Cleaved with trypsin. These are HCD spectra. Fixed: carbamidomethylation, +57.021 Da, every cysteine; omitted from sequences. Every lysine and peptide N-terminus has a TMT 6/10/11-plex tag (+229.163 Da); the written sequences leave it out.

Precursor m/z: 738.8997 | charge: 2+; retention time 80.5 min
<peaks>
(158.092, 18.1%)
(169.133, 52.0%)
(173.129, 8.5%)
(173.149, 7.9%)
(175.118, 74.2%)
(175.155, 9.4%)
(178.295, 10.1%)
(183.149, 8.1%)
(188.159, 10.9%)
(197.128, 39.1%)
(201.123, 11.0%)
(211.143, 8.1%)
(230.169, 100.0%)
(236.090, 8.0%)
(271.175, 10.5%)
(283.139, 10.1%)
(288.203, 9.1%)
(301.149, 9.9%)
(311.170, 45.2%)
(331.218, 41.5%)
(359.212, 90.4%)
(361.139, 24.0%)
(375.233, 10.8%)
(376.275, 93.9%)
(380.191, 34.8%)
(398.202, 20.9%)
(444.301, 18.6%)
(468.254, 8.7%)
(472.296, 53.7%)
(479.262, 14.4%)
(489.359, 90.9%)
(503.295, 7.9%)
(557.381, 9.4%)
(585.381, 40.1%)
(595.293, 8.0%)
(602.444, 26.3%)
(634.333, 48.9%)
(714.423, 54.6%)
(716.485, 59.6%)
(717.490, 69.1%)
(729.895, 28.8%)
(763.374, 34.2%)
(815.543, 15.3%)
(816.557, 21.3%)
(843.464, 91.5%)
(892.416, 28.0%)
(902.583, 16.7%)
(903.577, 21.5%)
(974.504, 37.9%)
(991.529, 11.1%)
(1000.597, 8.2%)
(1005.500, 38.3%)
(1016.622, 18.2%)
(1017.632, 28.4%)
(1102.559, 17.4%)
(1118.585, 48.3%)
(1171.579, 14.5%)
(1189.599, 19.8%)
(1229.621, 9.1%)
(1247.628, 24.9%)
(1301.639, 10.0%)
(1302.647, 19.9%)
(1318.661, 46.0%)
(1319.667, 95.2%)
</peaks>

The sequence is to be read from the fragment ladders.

Precursor (2+) at m/z 738.8997: neutral mass 1475.785 Da.

y-ion ladder, read starting at the C-terminus, from H2O plus a proton (19.018):
y1 175.118: +156.100 = R
y2 288.203: +113.085 = L/I
y3 375.233: +87.030 = S
y4 503.295: +128.062 = Q
y5 634.333: +131.038 = M
y6 763.374: +129.041 = E
y7 892.416: +129.042 = E
y8 1005.500: +113.084 = L/I
y9 1118.585: +113.085 = L/I
From the end of the y ladder to the whole peptide (MH+): 358.21 = E with the terminal +229.16

The b ions, taken from the N-terminus, build up from a proton (1.007):
b1 359.212: +358.205 = E with the terminal +229.16
b2 472.296: +113.084 = L/I
b3 585.381: +113.085 = L/I
b4 714.423: +129.042 = E
b5 843.464: +129.041 = E
b6 974.504: +131.040 = M
b7 1102.559: +128.055 = Q
b8 1189.599: +87.040 = S
Whole peptide (MH+, less water) minus the last b ion: 269.18 = a gap that fits L/I + R (order open)

Result: ELLEEMQSLR, 1475.786 Da (calculated). The mass differences alone cannot distinguish L from I.

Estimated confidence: secure, 99%
Peak labels:
158.09	y1-NH3
173.13	internal SL-CO
175.12	y1
201.12	internal SL
230.17	whole tag
271.18	y2-NH3
288.20	y2
331.22	a1
359.21	b1
375.23	y3
444.30	a2
472.30	b2
503.30	y4
557.38	a3
585.38	b3
634.33	y5
714.42	b4
729.90	precursor-H2O²⁺
763.37	y6
843.46	b5
892.42	y7
974.50	b6
1005.50	y8
1102.56	b7
1118.59	y9
1171.58	b8-H2O
1189.60	b8